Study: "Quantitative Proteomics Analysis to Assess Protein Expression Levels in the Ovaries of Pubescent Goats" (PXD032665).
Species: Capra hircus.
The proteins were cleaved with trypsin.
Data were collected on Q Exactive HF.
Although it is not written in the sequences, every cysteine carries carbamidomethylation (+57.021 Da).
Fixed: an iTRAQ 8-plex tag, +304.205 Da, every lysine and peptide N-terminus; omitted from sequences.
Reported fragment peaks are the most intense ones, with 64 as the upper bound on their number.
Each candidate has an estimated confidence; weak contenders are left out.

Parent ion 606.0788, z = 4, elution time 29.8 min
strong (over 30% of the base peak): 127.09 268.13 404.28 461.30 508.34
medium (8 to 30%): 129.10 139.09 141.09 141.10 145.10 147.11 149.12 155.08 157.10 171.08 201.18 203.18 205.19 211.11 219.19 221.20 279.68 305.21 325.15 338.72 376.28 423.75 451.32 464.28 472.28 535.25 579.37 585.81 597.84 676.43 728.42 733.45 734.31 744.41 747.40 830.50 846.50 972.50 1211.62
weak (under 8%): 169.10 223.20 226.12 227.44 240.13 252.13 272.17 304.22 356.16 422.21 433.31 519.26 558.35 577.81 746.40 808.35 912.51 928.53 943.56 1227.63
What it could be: {"VGPP[Oxidation]GPSGNAGPP[Oxidation]GPP[Oxidation]GPAGK": "55%", "VGPP[Oxidation]GP[Oxidation]SGNAGPPGPP[Oxidation]GPAGK": "10%"}
Observed mass: 2420.286 Da
Peaks accounted for under the best match:
127.09: internal GP-CO
155.08: internal GP
169.10: internal PA
171.08: internal P[Oxidation]G
211.11: internal PP[Oxidation]
226.12: internal AGP
268.13: internal GPP[Oxidation]
325.15: internal GPP[Oxidation]G
338.72: y(4)(2+)
376.28: a(1)
404.28: b(1)
423.75: y(6)(2+)
433.31: a(2)
451.32: y(1)
461.30: b(2)
472.28: y(7)(2+)
508.34: y(2)
535.25: internal PP[Oxidation]GPP[Oxidation]G
558.35: b(3)
579.37: y(3)
676.43: y(4)
728.42: b(5)
733.45: y(5)
846.50: y(6)
912.51: b(7)
943.56: y(7)
972.50: y(19)-NH3(2+)
1211.62: b(11)